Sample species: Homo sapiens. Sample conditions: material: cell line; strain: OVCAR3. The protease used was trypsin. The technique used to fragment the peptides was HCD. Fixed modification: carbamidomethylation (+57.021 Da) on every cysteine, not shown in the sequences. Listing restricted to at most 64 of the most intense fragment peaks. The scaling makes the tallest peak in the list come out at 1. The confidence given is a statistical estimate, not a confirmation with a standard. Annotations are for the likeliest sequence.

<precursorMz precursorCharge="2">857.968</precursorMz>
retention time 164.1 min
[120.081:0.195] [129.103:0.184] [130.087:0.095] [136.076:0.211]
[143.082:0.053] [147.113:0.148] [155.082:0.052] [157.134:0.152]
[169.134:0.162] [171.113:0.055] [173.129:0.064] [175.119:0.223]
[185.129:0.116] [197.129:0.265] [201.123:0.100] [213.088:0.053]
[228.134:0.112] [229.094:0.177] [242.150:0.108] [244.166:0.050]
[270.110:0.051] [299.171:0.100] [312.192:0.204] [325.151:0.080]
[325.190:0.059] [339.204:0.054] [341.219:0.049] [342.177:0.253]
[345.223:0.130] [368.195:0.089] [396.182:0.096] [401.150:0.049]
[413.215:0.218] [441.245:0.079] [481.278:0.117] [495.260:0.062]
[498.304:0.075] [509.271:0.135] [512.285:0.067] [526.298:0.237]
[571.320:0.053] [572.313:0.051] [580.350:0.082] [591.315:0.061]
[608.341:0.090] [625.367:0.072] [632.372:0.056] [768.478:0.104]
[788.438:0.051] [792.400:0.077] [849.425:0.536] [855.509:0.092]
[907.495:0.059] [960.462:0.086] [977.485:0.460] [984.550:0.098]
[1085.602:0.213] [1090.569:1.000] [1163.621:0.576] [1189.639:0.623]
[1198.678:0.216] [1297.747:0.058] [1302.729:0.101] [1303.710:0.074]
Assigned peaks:
175.119	y1 +R
345.223	y3 +GL
632.372	y6 +SSI
792.400	y7 +C
849.425	y8 +G
977.485	y9 +Q
1090.569	y10 +L
1189.639	y11 +V
1302.729	y12 +L
185.129	b2 +AI
299.171	b3 +N
413.215	b4 +N
526.298	b5 +L
625.367	b6 +V
960.462	y9-NH3
509.271	b5-NH3
608.341	b6-NH3
157.134	a2
498.304	a5
171.113	internal-IG
173.129	internal-SI-CO
201.123	internal-SI
228.134	internal-IN
229.094	internal-NN
242.150	internal-LQ
341.219	internal-VLQ
342.177	internal-INN
441.245	internal-NNLV
Proposed peptides:
1. AINNLVLQGCSSIGLR (0.99)
Chemical formula: C72H127N23O23S
Calculated monoisotopic mass: 1713.9196 Da
Explained intensity: 57%
From protein: Kelch-like protein 14 (KLHL14, Q9P2G3)
Protein positions: 121-136
Observed mass: 1713.921 Da